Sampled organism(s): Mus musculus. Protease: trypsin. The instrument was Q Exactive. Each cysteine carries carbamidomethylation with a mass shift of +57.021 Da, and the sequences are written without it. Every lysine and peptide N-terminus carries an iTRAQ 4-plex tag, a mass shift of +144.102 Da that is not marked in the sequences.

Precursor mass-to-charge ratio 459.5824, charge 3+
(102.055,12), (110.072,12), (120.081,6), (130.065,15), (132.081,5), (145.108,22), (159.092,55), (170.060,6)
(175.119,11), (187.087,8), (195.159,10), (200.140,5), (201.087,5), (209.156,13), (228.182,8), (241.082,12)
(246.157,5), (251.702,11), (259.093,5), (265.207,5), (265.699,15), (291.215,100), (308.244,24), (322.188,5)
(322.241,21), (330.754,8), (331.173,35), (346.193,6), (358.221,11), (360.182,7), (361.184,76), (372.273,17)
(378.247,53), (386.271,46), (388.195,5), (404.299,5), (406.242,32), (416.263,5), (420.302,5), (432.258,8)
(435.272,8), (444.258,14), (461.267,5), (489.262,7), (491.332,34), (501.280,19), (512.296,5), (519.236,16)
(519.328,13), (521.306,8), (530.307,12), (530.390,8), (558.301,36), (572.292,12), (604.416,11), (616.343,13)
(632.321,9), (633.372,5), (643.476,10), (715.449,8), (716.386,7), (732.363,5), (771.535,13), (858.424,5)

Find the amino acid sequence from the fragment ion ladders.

Precursor neutral mass is 1375.725 Da (m/z 459.5824, charge state 3+).

y series (read from the C-terminus; start 19.018, water plus a proton):
y1 291.215: +272.197 = K(+144.10)
y2 406.242: +115.027 = D
y3 519.328: +113.086 = L/I
y4 633.372: +114.044 = N
End of the y ladder to MH+: 743.36 = an unassigned stretch

b ions read from the N-terminal end; the starting point is a proton (1.007):
b? 331.173: +330.166 = possibly W, or A + D, or E + G, after taking off the terminal +144.10
b? 444.258: +113.085 = L/I
b? 501.280: +57.022 = G
b? 558.301: +57.021 = G
b? 858.424: +300.123 = possibly H + Y, or N + W
MH+ minus water minus the last b ion: 500.30 = an unassigned stretch

Given the precursor mass, the b ion at 558.301 and the y ion at 633.372 break bonds that are 186.07 apart: W

Together the steps give [330.166]LGGWNLDK, with each open stretch written as its mass. I and L are not distinguished.

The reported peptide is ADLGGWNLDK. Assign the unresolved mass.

Gap 330.166 -> [iTRAQ4plex]-AD (330.166)
Total: 1375.734 Da calculated, 1375.725 Da from the precursor.

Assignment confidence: firm
Peak annotations:
145.108,intact tag
159.092,imm(W)
291.215,y1
331.173,b2
406.242,y2
416.263,a3
444.258,b3
501.280,b4
519.328,y3
530.307,a5
558.301,b5
616.343,y4-NH3
633.372,y4
858.424,b7